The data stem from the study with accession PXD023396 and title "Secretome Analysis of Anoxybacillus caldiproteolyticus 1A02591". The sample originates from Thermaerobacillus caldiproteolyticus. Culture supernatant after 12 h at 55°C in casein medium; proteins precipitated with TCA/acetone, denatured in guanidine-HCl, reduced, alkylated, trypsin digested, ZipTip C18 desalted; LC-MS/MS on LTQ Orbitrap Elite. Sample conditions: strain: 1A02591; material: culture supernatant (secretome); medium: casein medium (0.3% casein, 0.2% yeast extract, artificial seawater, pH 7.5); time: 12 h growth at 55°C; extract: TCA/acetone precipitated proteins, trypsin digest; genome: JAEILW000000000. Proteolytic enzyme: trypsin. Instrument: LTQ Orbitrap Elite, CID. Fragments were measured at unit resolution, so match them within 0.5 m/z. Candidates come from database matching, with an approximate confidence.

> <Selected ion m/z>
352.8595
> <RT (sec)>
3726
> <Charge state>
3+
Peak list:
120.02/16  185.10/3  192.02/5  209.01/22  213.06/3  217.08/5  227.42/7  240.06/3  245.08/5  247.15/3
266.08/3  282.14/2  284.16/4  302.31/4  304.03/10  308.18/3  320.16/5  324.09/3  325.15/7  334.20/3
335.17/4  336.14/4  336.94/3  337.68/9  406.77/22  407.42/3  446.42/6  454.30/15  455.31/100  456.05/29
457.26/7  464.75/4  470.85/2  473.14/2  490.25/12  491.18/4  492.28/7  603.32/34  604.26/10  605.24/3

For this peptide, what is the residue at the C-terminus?
The residue is lysine (K).

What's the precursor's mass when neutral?
Taking the proton mass 1.00728 off the m/z and then multiplying by 3 gives 1055.557 Da.

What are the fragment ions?
120.02 (F immonium), 245.08 (b2), 304.03 (y8^3), 406.77 (y7^2), 454.30 (y4), 455.31 (y8^2), 456.05 (b8^2), 490.25 (b4), 491.18 (b4 isotope), 603.32 (b5), 604.26 (b5 isotope)

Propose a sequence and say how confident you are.
1) FPMNLVAHK - 0.99